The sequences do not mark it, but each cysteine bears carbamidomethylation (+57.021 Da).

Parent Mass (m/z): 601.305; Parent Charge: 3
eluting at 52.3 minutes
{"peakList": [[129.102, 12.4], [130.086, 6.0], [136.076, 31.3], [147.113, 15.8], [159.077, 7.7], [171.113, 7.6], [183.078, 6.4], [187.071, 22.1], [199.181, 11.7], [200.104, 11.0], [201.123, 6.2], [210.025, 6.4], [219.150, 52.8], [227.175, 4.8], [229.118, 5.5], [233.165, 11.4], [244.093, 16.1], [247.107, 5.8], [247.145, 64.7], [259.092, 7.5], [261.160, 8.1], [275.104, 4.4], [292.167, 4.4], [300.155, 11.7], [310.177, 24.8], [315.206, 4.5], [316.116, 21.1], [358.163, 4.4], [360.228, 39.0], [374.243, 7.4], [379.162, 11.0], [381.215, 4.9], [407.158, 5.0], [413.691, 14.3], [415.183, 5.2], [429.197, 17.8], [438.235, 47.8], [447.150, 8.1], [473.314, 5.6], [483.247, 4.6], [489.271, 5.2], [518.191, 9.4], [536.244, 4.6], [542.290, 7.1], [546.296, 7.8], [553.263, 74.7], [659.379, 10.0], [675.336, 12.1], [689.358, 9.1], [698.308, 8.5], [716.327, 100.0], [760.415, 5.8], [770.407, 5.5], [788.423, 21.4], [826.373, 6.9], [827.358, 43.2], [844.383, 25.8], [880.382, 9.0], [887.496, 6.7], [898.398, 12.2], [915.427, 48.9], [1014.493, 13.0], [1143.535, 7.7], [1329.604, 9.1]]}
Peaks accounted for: y6 = 716.327, y5 = 553.263, b2 = 247.145, a2 = 219.150, y8 = 915.427, y4 = 438.235, y7-NH3 = 827.358, b3 = 360.228, immonium Y = 136.076, y7 = 844.383, y2 = 310.177, int GE = 187.071, b7 = 788.423, int GEE = 316.116, int LGEE = 429.197, int N[+0.9840]GA = 244.093, y1 = 147.113, y9 = 1014.493, y1-H2O = 129.102, y8-NH3 = 898.398, int IL-CO = 199.181, int LGE = 300.155, int FI-CO = 233.165, int AQ = 200.104, b6 = 659.379, y12 = 1329.604, int FI = 261.160, y10 = 1143.535, int GE-CO = 159.077, int LG = 171.113, int EE = 259.092, int FIL = 374.243, b8 = 887.496, int EV-CO = 201.123, y1-NH3 = 130.086, b4 = 473.314, b7-H2O = 770.407, int EV = 229.118, int GEEV = 415.183, int QYN[+0.9840] = 407.158, y3 = 381.215, int IL = 227.175, int EEV = 358.163, y2-H2O = 292.167
Assignment: VFILGEEVAQYN[+0.9840]GAYK
Confidence in the match: confident, 99%
Modified residues: deamidation on N12 | Elemental formula: C84H124N18O26 | Measured neutral mass: 1800.893 Da

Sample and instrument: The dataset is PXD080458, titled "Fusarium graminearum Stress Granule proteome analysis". Sample origin: Fusarium graminearum. Conditions of this sample: extract: stress granule-enriched fraction. Digest: trypsin. Acquisition instrument: Q Exactive.